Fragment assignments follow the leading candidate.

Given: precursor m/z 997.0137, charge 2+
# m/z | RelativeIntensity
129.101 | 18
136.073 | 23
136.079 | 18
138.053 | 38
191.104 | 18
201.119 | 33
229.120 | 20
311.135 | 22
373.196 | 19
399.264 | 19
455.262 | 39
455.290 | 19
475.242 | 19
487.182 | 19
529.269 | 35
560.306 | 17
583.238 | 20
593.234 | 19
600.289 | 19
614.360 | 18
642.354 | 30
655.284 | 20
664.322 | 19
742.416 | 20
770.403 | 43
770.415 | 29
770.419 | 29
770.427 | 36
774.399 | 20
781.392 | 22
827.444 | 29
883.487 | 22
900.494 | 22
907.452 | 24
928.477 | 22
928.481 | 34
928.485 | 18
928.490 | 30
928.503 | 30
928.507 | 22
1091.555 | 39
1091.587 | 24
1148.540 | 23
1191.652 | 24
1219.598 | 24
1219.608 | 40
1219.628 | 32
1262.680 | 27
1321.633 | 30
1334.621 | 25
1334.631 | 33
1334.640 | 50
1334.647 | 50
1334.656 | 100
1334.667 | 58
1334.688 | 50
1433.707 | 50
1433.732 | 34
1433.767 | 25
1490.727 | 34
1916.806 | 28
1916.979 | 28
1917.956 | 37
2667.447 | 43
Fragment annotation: 560.306 is y6 | 774.399 is y8 +DV | 229.120 is b2 +DI | 529.269 is b5 +SRG | 642.354 is b6 +L | 770.415 is b7 +Q | 827.444 is b8 +G | 928.485 is b9 +T | 1091.555 is b10 +Y | 1219.608 is b11 +Q | 1334.631 is b12 +D | 1433.707 is b13 +V | 1490.727 is b14 +G | 1917.956 is b18 | 1148.540 is y11-H2O | 1334.621 is y13-NH3 | 201.119 is a2 | 614.360 is a6 | 742.416 is a7 | 900.494 is a9 | 136.073 is imm. Y
Ranked matches:
- DISRGLQGTYQDVGSLNIG (firm)
Modifications: none | Elemental formula: C84H137N25O31 | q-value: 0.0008 | Protein match: B-cell antigen receptor complex-associated protein alpha chain (CD79A, P11912) | Position in protein: 201-219 | Protein's organism: Homo sapiens | Neutral mass: 1992.013 Da

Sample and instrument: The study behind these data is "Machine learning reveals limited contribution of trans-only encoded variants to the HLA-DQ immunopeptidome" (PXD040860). The sample was obtained from Homo sapiens. Conditions of this sample: run type: fraction series; strain: IHW09061; material: HLA-homozygous B lymphoblastoid cells; medium: RPMI with 15% fetal bovine serum and sodium pyruvate; extract: HLA-DQ-bound peptides (SPVL3 antibody affinity eluate); fraction: RP-HPLC fraction 22. Data were acquired on peptides that had not been treated with a protease. The measurements were made on TripleTOF 5600.